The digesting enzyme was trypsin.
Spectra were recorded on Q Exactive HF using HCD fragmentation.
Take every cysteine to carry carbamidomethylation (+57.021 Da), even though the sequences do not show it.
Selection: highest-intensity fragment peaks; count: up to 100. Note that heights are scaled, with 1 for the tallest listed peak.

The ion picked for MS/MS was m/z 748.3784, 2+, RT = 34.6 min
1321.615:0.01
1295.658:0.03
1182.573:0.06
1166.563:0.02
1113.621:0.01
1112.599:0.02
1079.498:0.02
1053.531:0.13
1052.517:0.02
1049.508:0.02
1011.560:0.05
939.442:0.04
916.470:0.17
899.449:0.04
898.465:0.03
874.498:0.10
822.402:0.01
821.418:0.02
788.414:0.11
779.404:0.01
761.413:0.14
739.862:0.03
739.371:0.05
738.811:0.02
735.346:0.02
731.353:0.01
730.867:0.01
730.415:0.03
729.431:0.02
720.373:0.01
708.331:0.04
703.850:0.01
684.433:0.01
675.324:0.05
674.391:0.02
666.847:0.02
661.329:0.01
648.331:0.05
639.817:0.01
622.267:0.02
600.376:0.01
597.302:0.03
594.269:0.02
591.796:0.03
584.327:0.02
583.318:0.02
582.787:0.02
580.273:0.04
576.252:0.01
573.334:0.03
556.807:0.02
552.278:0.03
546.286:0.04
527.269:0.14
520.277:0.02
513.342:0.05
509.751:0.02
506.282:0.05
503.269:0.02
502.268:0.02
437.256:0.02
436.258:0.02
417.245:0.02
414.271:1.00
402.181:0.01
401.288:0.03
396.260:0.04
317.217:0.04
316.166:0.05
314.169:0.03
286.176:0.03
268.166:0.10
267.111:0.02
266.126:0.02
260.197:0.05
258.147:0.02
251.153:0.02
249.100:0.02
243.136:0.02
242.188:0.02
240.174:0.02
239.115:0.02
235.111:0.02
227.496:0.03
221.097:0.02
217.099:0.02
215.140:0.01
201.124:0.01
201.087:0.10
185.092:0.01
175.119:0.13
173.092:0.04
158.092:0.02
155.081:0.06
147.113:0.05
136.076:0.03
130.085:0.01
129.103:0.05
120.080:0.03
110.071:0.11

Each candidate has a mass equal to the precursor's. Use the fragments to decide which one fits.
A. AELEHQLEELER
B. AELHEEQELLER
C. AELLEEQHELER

A, that is, AELEHQLEELER. Compare the matched b and y ions: 19 for A, 13 for B and 12 for C.

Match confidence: 90%
Peak annotations: 175.12 y1, 417.25 y3, 546.29 y4, 675.32 y5, 788.41 y6, 916.47 y7, 1053.53 y8, 527.27 y8^2+, 1182.57 y9, 591.80 y9^2+, 1295.66 y10, 648.33 y10^2+, 201.09 b2, 314.17 b3, 580.27 b5, 708.33 b6, 821.42 b7, 1079.50 b9, 1321.62 b11, 158.09 y1-17, 898.47 y7-18, 899.45 y7-17, 582.79 y9-18^2+, 639.82 y10-17^2+, 703.85 y11-18^2+, 173.09 a2, 286.18 a3, 552.28 a5, 739.37 p-18^2+, 739.86 p-17^2+, 110.07 imm. H